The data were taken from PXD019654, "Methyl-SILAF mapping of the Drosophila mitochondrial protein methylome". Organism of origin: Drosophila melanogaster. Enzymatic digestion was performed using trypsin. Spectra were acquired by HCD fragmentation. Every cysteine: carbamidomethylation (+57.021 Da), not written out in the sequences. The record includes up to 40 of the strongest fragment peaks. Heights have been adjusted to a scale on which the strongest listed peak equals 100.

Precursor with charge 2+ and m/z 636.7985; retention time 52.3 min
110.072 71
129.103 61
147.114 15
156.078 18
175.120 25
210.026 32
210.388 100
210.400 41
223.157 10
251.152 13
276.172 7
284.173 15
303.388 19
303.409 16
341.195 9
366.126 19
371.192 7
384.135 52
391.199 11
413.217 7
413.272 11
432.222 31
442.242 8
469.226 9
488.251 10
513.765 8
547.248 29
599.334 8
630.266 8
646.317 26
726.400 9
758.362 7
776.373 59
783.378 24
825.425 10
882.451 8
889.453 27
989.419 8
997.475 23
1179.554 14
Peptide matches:
  MDHLGNYTGHK | 99%
Mods: none
Chemical formula: C54H81N17O17S
Precursor error: +8.4 ppm
Intensity explained: 41%
Protein: serine--tRNA ligase (SerRS-m, Q9VF85)
Location: 132-142
Order taken from the database: M1-D2, G5-Y7
Annotated peaks: 110.072 [Imm-H] | 129.103 [y1-H2O] | 147.114 [y1] | 284.173 [y2] | 341.195 [y3] | 366.126 [b3-H2O] | 384.135 [b3] | 442.242 [y4] | 513.765 [y9++] | 758.362 [y7-H2O] | 776.373 [y7] | 889.453 [y8] | 989.419 [b9]